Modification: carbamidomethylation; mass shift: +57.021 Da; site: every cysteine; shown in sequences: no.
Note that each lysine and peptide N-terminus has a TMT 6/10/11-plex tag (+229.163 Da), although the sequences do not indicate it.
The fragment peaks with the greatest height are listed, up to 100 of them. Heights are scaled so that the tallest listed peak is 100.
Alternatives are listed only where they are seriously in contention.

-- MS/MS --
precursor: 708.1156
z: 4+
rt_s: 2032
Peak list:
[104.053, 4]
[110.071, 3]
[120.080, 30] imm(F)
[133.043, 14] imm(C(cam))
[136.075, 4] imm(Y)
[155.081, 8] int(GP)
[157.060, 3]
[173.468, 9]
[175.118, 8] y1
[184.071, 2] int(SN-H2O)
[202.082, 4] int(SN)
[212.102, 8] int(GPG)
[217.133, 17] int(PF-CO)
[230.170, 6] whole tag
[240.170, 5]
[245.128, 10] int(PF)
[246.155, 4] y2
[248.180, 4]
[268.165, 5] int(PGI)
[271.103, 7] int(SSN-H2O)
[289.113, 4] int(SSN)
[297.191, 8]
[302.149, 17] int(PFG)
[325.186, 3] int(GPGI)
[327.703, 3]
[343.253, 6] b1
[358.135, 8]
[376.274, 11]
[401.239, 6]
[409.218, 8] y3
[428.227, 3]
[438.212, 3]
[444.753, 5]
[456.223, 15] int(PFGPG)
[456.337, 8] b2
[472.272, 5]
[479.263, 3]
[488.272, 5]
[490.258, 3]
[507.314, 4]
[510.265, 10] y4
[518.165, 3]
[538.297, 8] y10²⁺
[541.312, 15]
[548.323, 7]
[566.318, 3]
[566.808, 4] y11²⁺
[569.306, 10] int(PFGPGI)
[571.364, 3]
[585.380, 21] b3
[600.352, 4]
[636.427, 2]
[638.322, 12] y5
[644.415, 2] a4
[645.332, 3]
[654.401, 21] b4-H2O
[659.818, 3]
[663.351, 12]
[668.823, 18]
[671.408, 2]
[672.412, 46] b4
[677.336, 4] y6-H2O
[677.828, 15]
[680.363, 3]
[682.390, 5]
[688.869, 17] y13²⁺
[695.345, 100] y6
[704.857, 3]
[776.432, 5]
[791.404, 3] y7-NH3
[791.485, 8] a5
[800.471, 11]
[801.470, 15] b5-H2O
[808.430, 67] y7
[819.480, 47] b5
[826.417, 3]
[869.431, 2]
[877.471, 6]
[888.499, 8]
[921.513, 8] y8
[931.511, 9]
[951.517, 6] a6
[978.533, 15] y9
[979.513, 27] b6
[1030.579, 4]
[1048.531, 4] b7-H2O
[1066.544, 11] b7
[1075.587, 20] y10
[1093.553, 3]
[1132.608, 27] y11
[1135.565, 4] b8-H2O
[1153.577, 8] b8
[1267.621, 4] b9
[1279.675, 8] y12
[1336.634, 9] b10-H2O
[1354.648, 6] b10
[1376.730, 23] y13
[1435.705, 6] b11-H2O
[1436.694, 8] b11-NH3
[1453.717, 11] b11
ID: ILESFCSSNSVPFGPGILGQTYAR [99%]
Elemental formula: C124[13C]4H198N31[15N]O38S
Calculated monoisotopic mass: 2828.4370 Da
Error: -1.3 ppm
Explained intensity: 76%
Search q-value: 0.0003

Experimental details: The sample originates from Thermochaetoides thermophila. Sample details: strain: CGMCC 3.17990; material: mycelium; medium: CCM medium; time: 3 days growth; temperature: 30, 50 and 55 °C mixed in one TMT set; fraction: 11. Protein digestion was performed with trypsin. The measurements used Q Exactive Plus as the mass spectrometer and HCD for fragmentation.